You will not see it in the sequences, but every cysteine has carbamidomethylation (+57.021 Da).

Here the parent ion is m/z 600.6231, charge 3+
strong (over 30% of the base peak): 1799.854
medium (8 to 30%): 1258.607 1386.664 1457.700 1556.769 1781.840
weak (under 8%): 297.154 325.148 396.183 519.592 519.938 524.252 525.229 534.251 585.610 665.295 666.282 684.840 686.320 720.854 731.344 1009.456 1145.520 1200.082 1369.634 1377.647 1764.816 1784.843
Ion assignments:
534.25 y4
665.30 y5
1145.52 y8
1258.61 y9
1386.66 y10
1457.70 y11
1556.77 y12
519.59 y12+++
1369.63 y10-NH3
325.15 b3-H2O
396.18 b4-H2O
525.23 b5-NH3
1377.65 b11-H2O
1799.85 prec
Best match: ENVAQLHEK[hydroxyisobutyryl]METER [85%]
Molecular formula: C74H122N22O28S
Error: -2.5 ppm
Cleavages seen: 7 of 13
Organism: Mus musculus
Precursor neutral mass: 1798.847 Da

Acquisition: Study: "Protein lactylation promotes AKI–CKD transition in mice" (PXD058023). Taxonomy: Mus musculus. The sample: material: kidney. The enzyme used for digestion was trypsin. Run on timsTOF Pro. Where isotope peaks gave a fragment's charge, it was converted to its singly charged m/z.